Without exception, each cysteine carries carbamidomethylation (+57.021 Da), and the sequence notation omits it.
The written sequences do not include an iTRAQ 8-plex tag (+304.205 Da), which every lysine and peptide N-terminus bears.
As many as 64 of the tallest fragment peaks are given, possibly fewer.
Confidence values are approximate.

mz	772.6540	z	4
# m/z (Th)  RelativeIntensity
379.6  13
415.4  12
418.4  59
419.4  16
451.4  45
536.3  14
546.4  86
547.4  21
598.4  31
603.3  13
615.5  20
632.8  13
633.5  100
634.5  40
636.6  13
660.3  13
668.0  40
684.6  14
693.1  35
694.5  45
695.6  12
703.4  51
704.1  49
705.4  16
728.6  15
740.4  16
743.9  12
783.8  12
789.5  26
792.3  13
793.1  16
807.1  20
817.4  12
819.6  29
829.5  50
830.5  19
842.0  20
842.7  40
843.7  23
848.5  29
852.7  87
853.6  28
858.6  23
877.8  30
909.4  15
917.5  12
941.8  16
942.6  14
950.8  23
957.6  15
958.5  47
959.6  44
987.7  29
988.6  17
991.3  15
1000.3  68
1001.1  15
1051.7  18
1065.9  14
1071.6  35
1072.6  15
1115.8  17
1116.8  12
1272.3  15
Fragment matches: 451.4 = y1 +K, 598.4 = y2 +M[Oxidation], 829.5 = y4 +AC, 415.4 = y4++, 958.5 = y5 +E, 1071.6 = y6 +L, 536.3 = y6++, 636.6 = y8++ +TV, 693.1 = y9++ +L, 728.6 = y10++ +A, 842.0 = y12++ +VQ, 877.8 = y13++ +A, 1115.8 = y16++ +EW[Dioxidation]E, 418.4 = b1 +I, 546.4 = b2 +Q, 633.5 = b3 +S, 858.6 = b5 +PQ, 987.7 = b6 +E, 852.7 = b12++, 1065.9 = b16++, 740.4 = y3-H2O, 615.5 = b3-H2O, 1000.3 = b15-H2O++, 419.4 = b1 M+1, 547.4 = b2 M+1, 634.5 = b3 M+1, 830.5 = y4 M+1, 988.6 = b6 M+1, 1072.6 = y6 M+1
Proposed sequence: IQSPQEW[Dioxidation]EAVQALTVLEACM[Oxidation]K [90%]
Precursor mass error: -0.3 ppm
Intensity explained: 57%
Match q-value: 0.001
Residues whose order the peaks leave open: P4-Q5, W7-E8, V10-Q11, T14-V15, A18-C19

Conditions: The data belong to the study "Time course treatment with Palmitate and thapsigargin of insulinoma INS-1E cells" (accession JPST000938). Organism(s): Rattus rattus. Recorded for this sample: material: INS-1E insulinoma cells; strain: INS-1E. enzyme=trypsin. MS instrument: LTQ Orbitrap Velos | fragmentation: CID. Fragment m/z values are accurate only to about 0.5.